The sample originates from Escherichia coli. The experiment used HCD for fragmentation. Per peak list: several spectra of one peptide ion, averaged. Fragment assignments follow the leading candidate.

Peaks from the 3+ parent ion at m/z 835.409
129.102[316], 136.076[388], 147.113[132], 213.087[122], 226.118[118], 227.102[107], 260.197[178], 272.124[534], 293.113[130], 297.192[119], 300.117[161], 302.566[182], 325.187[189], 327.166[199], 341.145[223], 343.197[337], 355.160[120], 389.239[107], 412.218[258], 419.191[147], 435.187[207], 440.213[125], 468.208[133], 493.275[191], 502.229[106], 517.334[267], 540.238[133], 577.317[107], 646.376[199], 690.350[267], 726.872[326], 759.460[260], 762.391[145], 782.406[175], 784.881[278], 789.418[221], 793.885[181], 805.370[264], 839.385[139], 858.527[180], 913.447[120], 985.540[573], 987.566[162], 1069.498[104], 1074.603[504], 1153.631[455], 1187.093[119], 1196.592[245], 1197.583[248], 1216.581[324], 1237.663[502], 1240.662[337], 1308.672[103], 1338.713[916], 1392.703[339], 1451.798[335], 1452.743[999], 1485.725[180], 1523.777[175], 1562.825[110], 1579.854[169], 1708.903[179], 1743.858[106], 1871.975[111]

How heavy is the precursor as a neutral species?
That works out to 2503.205 Da: (m/z − 1.00728) × 3.

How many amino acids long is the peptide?
It has 21 residues.

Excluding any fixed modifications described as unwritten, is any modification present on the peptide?
Yes, list oxidation on M6.

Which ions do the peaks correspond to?
- 147.113: y1
- 260.197: y2
- 389.239: y3
- 517.334: y4
- 646.376: y5
- 759.460: y6
- 858.527: y7
- 987.566: y8
- 1074.603: y9
- 1237.663: y10
- 1338.713: y11
- 1451.798: y12
- 1579.854: y13
- 1708.903: y14
- 1871.975: y15
- 213.087: b2
- 129.102: y1-H2O
- 1562.825: y13-NH3
- 468.208: b5-H2O
- 325.187: internal-QLT-H2O
- 343.197: internal-QLT
- 136.076: Y immonium

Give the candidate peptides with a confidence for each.
DPTATM(+15.99)YEQLTYSEVLEKELK, 99%